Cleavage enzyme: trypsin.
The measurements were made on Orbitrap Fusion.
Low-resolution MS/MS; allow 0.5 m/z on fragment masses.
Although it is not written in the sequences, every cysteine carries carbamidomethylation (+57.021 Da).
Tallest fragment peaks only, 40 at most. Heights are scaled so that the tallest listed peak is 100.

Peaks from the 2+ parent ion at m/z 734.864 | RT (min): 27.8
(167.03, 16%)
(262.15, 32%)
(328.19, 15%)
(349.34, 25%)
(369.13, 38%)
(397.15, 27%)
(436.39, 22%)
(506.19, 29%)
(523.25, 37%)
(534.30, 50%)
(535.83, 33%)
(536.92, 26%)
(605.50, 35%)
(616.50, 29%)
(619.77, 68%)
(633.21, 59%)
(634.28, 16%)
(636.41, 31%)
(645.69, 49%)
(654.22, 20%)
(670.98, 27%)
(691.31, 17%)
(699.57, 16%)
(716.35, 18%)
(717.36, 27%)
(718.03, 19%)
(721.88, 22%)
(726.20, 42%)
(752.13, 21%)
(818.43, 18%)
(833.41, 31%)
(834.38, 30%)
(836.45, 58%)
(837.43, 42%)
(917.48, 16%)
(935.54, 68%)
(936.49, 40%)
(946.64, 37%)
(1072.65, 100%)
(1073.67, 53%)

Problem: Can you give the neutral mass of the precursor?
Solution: In daltons, 1467.713, from (m/z − 1.00728) × 2.

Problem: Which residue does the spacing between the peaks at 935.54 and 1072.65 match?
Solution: Between the peaks lies a gap of 137.11, matching histidine (H), for which the residue mass is 137.06.

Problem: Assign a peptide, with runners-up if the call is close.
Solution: AMGHHVTVISSSDK
ID confidence: secure

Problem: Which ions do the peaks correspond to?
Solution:
262.15 y2
349.34 y3
436.39 y4
523.25 y5
636.41 y6
836.45 y8
935.54 y9
1072.65 y10
605.50 y11²⁺
699.57 y13²⁺
397.15 b4
534.30 b5
633.21 b6
833.41 b8
946.64 b9
717.36 y7-H2O
818.43 y8-H2O
917.48 y9-H2O
716.35 b7-H2O
506.19 y5-NH3 or a5
726.20 precursor-H2O²⁺
634.28 b6 isotope
936.49 y9 isotope
1073.67 y10 isotope

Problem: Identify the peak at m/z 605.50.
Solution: The ion y11²⁺ gives the peak at m/z 605.50; it corresponds to the last 11 residues (HHVTVISSSDK), charge 2+.